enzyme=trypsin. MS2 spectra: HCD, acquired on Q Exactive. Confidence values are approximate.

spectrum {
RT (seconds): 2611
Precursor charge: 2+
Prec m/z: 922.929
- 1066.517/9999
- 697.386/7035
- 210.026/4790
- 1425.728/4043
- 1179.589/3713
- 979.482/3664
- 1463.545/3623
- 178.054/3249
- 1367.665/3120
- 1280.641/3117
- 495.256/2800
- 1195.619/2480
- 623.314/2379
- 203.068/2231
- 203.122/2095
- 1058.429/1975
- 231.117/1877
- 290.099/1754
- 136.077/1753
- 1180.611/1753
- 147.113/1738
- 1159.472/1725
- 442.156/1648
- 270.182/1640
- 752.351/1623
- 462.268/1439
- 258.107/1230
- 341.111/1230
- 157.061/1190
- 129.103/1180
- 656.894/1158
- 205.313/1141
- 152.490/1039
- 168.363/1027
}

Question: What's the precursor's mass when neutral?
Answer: 1843.843 Da, found by subtracting 1.00728 from the m/z and multiplying the difference by 2.

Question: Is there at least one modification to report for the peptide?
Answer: No, none to report.

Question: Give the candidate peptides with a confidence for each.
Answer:
1) SDSSTSTLSNLEQNYAK [0.99]

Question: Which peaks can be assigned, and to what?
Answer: y1-18 (129.103) | imm. Y (136.077) | y1 (147.113) | b2 (203.068) | int(EQ) (258.107) | b3 (290.099) | y4 (495.256) | y5 (623.314) | y6 (752.351) | y8 (979.482) | y9 (1066.517) | y10 (1179.589) | y11 (1280.641) | y12 (1367.665)

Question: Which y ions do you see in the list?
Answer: y1, y4, y5, y6, y8, y9, y10, y11 and y12.

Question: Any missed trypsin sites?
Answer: No missed sites.

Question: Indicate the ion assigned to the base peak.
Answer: m/z: 1066.517 | Ion: y9 | Description: the last 9 residues (SNLEQNYAK), charge 1+

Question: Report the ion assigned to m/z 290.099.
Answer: For m/z 290.099, the assignment is b3: the first 3 residues (SDS), charge 1+.